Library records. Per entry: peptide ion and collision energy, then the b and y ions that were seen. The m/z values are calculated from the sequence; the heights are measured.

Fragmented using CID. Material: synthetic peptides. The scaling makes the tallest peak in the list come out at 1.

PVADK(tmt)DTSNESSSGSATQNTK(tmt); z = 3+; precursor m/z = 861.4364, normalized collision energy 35
268.166 (0.022) [b3]
360.216 (0.011) [y4^2+]
376.276 (0.341) [y1]
383.193 (0.066) [b4]
410.740 (0.055) [y5^2+]
428.242 (0.055) [b6^2+]
446.258 (0.022) [y6^2+]
477.323 (0.341) [y2]
478.766 (0.022) [b7^2+]
489.775 (0.022) [y7^2+]
518.285 (0.055) [y8^2+]
522.282 (0.022) [b8^2+]
561.801 (0.088) [y9^2+]
579.304 (0.099) [b9^2+]
591.366 (0.714) [y3]
605.317 (0.066) [y10^2+]
643.825 (0.275) [b10^2+]
648.833 (0.077) [y11^2+]
687.341 (0.264) [b11^2+]
713.355 (0.110) [y12^2+]
719.425 (0.505) [y4]
730.857 (0.143) [b12^2+]
740.450 (0.044) [b5]
770.376 (0.077) [y13^2+]
774.373 (0.132) [b13^2+]
802.884 (0.220) [b14^2+]
813.892 (0.143) [y14^2+]
820.473 (1.000) [y5]
846.400 (0.242) [b15^2+]
864.416 (0.044) [y15^2+]
881.918 (0.253) [b16^2+]
891.510 (0.439) [y6]
932.442 (0.297) [b17^2+]
956.525 (0.099) [b7]
978.542 (0.341) [y7]
996.471 (0.472) [b18^2+]
1035.563 (0.352) [y8]
1043.557 (0.099) [b8]
1053.493 (0.154) [b19^2+]
1100.558 (0.198) [y17^2+]
1104.017 (0.286) [b20^2+]
1122.595 (0.187) [y9]
1157.600 (0.121) [b9]
1158.072 (0.088) [y18^2+]
1193.590 (0.198) [y19^2+]
1209.627 (0.132) [y10]
1243.125 (0.011) [y20^2+]
1286.643 (0.154) [b10]
1296.659 (0.110) [y11]
1373.675 (0.110) [b11]
1425.702 (0.033) [y12]
1460.707 (0.077) [b12]
1539.745 (0.022) [y13]
1547.739 (0.077) [b13]
1604.760 (0.022) [b14]
1691.792 (0.044) [b15]
1762.829 (0.033) [b16]

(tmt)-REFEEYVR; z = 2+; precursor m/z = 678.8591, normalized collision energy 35
274.187 (0.030) [y2]
283.650 (0.020) [y4^2+]
386.271 (0.270) [b1]
396.216 (0.050) [b4^2+]
437.251 (0.760) [y3]
460.737 (0.140) [b5^2+]
515.314 (0.120) [b2]
542.269 (0.330) [b6^2+]
566.293 (1.000) [y4]
591.803 (0.580) [b7^2+]
662.382 (0.300) [b3]
695.336 (0.040) [y5]
791.425 (0.830) [b4]
842.404 (0.320) [y6]
920.468 (0.680) [b5]
971.447 (0.470) [y7]
1083.531 (0.160) [b6]
1182.599 (0.720) [b7]

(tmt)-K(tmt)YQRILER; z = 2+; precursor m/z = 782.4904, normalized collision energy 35
304.162 (0.027) [y2]
417.246 (0.054) [y3]
489.280 (0.108) [y7^2+]
517.829 (0.108) [b4^2+]
530.330 (0.162) [y4]
574.371 (0.081) [b5^2+]
587.428 (0.189) [b1]
630.913 (0.351) [b6^2+]
686.431 (0.514) [y5]
695.435 (1.000) [b7^2+]
750.491 (0.541) [b2]
878.550 (0.054) [b3]
977.553 (0.054) [y7]
1034.651 (0.081) [b4]
1389.862 (0.784) [b7]

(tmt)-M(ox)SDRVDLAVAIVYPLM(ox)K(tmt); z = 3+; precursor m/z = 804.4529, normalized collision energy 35
367.228 (0.100) [y4^2+]
368.186 (0.010) [b4^2+]
376.276 (0.130) [y1]
377.206 (0.030) [b1]
448.759 (0.110) [y5^2+]
464.238 (0.010) [b2]
475.234 (0.080) [b6^2+]
498.293 (0.020) [y6^2+]
523.311 (0.050) [y2]
531.776 (0.050) [b7^2+]
554.836 (0.020) [y7^2+]
567.295 (0.030) [b8^2+]
579.265 (0.020) [b3]
590.354 (0.020) [y8^2+]
616.829 (0.120) [b9^2+]
636.395 (0.040) [y3]
639.888 (0.040) [y9^2+]
652.348 (0.320) [b10^2+]
675.407 (0.030) [y10^2+]
708.890 (0.610) [b11^2+]
731.949 (0.100) [y11^2+]
733.448 (0.560) [y4]
735.366 (0.080) [b4]
758.424 (1.000) [b12^2+]
789.462 (0.060) [y12^2+]
834.434 (0.020) [b5]
838.997 (0.030) [y13^2+]
839.955 (0.570) [b13^2+]
888.482 (0.040) [b14^2+]
896.511 (0.280) [y5]
917.047 (0.050) [y14^2+]
945.024 (0.020) [b15^2+]
949.461 (0.020) [b6]
974.561 (0.020) [y15^2+]
995.580 (0.120) [y6]
1018.077 (0.030) [y16^2+]
1018.542 (0.050) [b16^2+]
1062.545 (0.020) [b7]
1108.664 (0.050) [y7]
1133.582 (0.020) [b8]
1179.701 (0.010) [y8]
1232.651 (0.030) [b9]
1303.688 (0.030) [b10]
1416.772 (0.020) [b11]
1462.891 (0.020) [y11]
1515.840 (0.040) [b12]
1678.904 (0.030) [b13]

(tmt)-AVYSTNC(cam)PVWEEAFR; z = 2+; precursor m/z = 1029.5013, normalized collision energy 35
301.207 (0.205) [b1]
393.224 (0.179) [y3]
400.276 (0.872) [b2]
522.267 (0.385) [y4]
563.339 (0.590) [b3]
650.371 (0.256) [b4]
651.310 (0.461) [y5]
654.296 (0.103) [y10^2+]
748.335 (0.103) [y12^2+]
751.419 (0.256) [b5]
829.867 (0.077) [y13^2+]
837.389 (0.615) [y6]
865.462 (0.872) [b6]
879.401 (0.179) [y14^2+]
936.457 (0.308) [y7]
1033.510 (0.154) [y8]
1122.545 (0.077) [b8]
1193.541 (0.436) [y9]
1221.614 (0.769) [b9]
1307.584 (0.539) [y10]
1407.693 (0.333) [b10]
1408.631 (0.641) [y11]
1495.663 (1.000) [y12]
1536.735 (0.256) [b11]
1658.727 (0.949) [y13]
1665.778 (0.256) [b12]
1736.815 (0.128) [b13]
1757.795 (0.461) [y14]
1883.884 (0.308) [b14]

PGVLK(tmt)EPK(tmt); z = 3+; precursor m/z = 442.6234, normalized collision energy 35
155.081 (0.050) [b2]
237.168 (0.020) [y2^2+]
254.150 (0.080) [b3]
362.750 (0.350) [b5^2+]
367.234 (0.070) [b4]
376.276 (0.060) [y1]
427.271 (1.000) [b6^2+]
473.328 (0.800) [y2]
475.797 (0.040) [b7^2+]
480.318 (0.340) [y4^2+]
536.860 (0.270) [y5^2+]
586.394 (0.120) [y6^2+]
602.371 (0.120) [y3]
614.905 (0.140) [y7^2+]